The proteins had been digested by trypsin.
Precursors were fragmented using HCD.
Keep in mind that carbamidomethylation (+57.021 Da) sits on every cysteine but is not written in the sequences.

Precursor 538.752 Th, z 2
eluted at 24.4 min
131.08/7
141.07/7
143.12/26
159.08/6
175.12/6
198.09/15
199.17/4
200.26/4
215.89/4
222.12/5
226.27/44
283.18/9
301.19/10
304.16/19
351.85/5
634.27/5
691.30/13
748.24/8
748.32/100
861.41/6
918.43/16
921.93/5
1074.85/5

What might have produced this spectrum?
GTGIGGTNDER
Confidence: 99%

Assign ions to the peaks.
  131.08 a2
  141.07 b2-H2O
  159.08 b2
  175.12 y1
  198.09 b3-H2O
  304.16 y2
  634.27 y5
  691.30 y6
  748.32 y7
  861.41 y8
  918.43 y9

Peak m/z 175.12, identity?
m/z 175.12 is identified as y1, representing the last residue (R), charge 1+.

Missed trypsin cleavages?
Count: 0.

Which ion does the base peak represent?
The peak at m/z 748.32 is assigned to y7, which represents the last 7 residues (GGTNDER), charge 1+.